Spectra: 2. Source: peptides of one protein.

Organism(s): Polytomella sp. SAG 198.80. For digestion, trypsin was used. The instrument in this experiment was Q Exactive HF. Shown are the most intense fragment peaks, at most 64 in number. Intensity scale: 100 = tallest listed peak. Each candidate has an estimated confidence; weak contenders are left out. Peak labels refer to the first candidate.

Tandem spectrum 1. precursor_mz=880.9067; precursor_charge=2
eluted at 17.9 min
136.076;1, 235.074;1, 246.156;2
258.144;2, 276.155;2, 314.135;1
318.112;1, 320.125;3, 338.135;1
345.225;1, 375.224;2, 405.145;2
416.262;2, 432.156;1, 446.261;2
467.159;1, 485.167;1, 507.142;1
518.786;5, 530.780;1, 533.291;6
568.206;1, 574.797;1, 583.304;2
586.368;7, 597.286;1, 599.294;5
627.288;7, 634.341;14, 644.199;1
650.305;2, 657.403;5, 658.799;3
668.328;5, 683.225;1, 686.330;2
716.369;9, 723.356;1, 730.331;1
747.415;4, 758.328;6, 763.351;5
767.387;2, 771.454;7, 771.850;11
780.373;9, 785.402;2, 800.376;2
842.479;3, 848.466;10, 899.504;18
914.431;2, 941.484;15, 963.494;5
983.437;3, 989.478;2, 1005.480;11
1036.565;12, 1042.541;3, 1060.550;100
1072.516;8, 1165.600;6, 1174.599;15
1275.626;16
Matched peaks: 246.156 is y2 +AR, 345.225 is y3 +V, 416.262 is y4 +A, 586.368 is y6 +GL, 657.403 is y7 +A, 771.454 is y8 +N, 842.479 is y9 +A, 899.504 is y10 +G, 1036.565 is y11 +H, 518.786 is y11²⁺, 1165.600 is y12 +E, 583.304 is y12²⁺, 658.799 is y13²⁺ +C(+47.98), 771.850 is y15²⁺ +PE, 758.328 is b15²⁺, 574.797 is y12-NH3²⁺, 763.351 is y15-NH3²⁺, 507.142 is internal PEC(+47.98)E, 644.199 is internal PEC(+47.98)EH
Top hit: FAPEC(+47.98)EHGANAGLAVAR
Confidence in the match: 90%
Next best: none found

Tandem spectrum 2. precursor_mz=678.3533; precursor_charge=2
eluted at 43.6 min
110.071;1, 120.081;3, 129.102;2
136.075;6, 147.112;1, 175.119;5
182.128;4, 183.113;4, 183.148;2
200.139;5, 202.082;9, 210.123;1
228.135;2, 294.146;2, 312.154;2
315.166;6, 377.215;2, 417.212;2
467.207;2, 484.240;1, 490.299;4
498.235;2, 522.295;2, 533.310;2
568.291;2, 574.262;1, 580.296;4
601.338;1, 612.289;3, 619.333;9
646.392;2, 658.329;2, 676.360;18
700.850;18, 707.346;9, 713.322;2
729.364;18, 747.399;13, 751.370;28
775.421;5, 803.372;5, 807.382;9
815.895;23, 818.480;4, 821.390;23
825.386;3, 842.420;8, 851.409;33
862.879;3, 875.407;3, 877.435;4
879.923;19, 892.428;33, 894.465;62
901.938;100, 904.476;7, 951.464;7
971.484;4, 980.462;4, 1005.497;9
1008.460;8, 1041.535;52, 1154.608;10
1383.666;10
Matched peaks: 175.119 is y1 +R, 377.215 is y3 +TT, 490.299 is y4 +L, 747.399 is y6 +QE, 894.465 is y7 +F, 1041.535 is y8 +F, 1154.608 is y9 +L, 202.082 is b2 +SN, 315.166 is b3 +L, 877.435 is y7-NH3, 120.081 is imm. F
Top hit: SNLFFQELTTR
Confidence in the match: 99%
Next best: none found

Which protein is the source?
Cytochrome c peroxidase, mitochondrial (PPAR00522_LOCUS15961, A0A7S0V7B4, Polytomella parva).

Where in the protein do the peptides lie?
FAPECEHGANAGLAVAR (160-176), SNLFFQELTTR (287-297).

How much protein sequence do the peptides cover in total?
28 of 371 amino acid residues (8%).